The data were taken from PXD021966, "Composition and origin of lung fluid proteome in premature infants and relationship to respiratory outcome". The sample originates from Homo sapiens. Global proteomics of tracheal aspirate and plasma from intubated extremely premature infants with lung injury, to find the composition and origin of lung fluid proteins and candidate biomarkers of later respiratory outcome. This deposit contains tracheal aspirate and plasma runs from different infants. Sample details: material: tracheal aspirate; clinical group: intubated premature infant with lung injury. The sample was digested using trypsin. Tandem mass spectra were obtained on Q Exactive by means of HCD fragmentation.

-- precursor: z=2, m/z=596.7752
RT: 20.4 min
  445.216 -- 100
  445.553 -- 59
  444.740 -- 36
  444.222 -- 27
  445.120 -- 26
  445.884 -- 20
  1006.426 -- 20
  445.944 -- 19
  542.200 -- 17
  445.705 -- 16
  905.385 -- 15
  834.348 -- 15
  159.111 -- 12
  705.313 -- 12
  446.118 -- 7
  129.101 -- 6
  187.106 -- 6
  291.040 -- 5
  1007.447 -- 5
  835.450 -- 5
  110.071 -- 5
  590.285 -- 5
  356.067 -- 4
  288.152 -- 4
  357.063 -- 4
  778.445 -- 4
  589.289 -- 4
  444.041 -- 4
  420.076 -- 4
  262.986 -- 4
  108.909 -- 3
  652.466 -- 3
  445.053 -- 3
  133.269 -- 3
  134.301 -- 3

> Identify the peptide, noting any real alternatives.
SVTAEDEGTQR
Reliability: 0.99

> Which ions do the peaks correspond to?
159.111 a2, 187.106 b2, 288.152 b3, 444.222 y4-NH3, 590.285 y5, 705.313 y6, 834.348 y7, 905.385 y8, 1006.426 y9

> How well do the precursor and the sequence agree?
Theory gives m/z 596.7757; the error is then -0.8 ppm.

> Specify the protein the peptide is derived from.
Intercellular adhesion molecule 1 (ICAM1, P05362), residues 277 to 287.

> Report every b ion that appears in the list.
b2 and b3.

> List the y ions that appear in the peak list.
y5, y6, y7, y8 and y9.